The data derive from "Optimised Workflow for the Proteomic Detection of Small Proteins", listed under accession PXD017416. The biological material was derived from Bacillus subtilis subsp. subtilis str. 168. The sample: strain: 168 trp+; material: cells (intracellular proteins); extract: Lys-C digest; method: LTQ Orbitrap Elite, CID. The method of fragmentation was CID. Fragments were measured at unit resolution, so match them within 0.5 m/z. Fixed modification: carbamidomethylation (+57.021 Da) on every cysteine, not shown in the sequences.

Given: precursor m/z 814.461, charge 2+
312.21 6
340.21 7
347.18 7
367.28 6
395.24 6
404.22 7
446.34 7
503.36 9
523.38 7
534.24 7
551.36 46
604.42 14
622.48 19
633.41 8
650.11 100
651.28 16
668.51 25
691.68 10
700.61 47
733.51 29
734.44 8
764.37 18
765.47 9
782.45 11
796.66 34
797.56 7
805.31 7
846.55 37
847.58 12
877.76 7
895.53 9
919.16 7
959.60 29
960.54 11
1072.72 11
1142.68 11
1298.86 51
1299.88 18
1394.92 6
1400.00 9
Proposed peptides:
  EVTPELLLETGVISK, probability 99%
Mods: none | Intensity explained: 68% | Bonds covered: 11 of 14 | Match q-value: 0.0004 | Termini: one end was not made by the enzyme
Labelled peaks:
650.11	y12++
1298.86	y12
700.61	y13++
846.55	y8
959.60	y9
733.51	y7
1299.88	y12 iso1
764.37	b7-H2O
604.42	y6
847.58	y8 iso1
1072.72	y10
782.45	b7
960.54	y9 iso1
691.68	y13-H2O++
895.53	b8
1400.00	y13
503.36	y5
765.47	b7-H2O iso1
734.44	y7 iso1
347.18	y3
446.34	y4
367.28	y7++
312.21	b3-H2O
1394.92	b13